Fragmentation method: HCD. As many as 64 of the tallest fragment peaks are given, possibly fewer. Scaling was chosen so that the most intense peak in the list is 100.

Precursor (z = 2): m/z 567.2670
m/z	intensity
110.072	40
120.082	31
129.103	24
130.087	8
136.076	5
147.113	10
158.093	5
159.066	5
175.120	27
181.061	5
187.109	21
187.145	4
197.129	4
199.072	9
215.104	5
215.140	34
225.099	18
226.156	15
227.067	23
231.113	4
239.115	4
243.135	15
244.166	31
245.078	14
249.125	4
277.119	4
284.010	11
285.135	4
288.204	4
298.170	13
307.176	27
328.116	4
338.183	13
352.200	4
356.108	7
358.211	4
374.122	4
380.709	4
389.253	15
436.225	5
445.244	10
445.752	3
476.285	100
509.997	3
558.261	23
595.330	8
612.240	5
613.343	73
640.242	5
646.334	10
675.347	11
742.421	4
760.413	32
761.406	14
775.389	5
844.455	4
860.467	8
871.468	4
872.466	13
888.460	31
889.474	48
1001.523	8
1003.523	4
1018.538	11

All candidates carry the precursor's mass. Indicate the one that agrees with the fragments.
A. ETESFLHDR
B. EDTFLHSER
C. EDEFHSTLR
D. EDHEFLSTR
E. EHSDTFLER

Option C: EDEFHSTLR. Looking at matched b and y ions, we get 1 for A, 2 for B, 10 for C, 3 for D and 1 for E.

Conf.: 0.99
Ions assigned: {"110.072": "immonium H", "120.082": "immonium F", "158.093": "y1-NH3", "175.120": "y1", "187.145": "internal-TL-CO", "197.129": "internal-TL-H2O", "215.140": "internal-TL", "225.099": "internal-HS", "227.067": "b2-H2O", "245.078": "b2", "249.125": "internal-EF-CO", "277.119": "internal-EF", "285.135": "internal-FH", "288.204": "y2", "298.170": "y5-H2O²⁺", "307.176": "y5²⁺", "356.108": "b3-H2O", "374.122": "b3", "380.709": "y6²⁺", "389.253": "y3", "436.225": "y7-H2O²⁺", "476.285": "y4", "558.261": "precursor-H2O²⁺", "595.330": "y5-H2O", "613.343": "y5", "640.242": "b5-H2O", "760.413": "y6"}